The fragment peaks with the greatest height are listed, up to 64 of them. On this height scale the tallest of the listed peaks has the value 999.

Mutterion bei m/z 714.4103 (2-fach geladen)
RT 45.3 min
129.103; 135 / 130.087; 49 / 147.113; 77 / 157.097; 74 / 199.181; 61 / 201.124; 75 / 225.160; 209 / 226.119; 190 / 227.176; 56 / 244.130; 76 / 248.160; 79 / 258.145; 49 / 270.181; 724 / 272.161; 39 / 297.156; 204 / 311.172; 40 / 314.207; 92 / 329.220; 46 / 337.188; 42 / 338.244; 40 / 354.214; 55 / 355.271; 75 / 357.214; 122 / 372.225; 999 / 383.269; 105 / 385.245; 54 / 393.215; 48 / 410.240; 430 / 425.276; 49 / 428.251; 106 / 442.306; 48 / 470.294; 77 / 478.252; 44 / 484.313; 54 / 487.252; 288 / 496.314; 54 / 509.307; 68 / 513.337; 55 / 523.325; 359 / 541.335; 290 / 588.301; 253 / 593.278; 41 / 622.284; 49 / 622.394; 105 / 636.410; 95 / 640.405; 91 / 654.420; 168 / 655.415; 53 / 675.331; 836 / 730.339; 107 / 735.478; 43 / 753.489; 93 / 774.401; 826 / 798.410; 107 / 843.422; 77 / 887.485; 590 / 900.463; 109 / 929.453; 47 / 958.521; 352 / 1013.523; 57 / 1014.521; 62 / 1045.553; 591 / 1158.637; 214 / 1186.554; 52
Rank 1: GVILSAIVSTDPQK (99%)
PTMs: none; Calculated monoisotopic mass: 1426.8031 Da; Matched intensity: 75%; Protein's organism: Homo sapiens; Observed mass: 1426.806 Da; Residues the ladder does not order: G1-V2, P12-Q13
Identified fragments:
- 372.225: y3
- 675.331: y6
- 774.401: y7
- 270.181: b3
- 1045.553: y10
- 887.485: y8
- 523.325: b6-H2O
- 958.521: y9
- 541.335: b6
- 487.252: y4
- 588.301: y5
- 1158.637: y11
- 226.119: PQ internal
- 654.420: b7
- 129.103: a2
- 383.269: b4
- 636.410: b7-H2O
- 753.489: b8
- 314.207: ILS internal
- 470.294: b5
- 147.113: y1
- 355.271: a4
- 201.124: LS internal
- 157.097: b2
- 199.181: IL-CO internal
- 227.176: IL internal
- 513.337: a6
- 354.214: y3-H2O
- 385.245: ILSA internal
- 130.087: y1-NH3
- 258.145: y2-NH3
- 442.306: a5
- 735.478: b8-H2O
- 272.161: LSA internal

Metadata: Organism of origin: Homo sapiens. Fragmentation technique: HCD.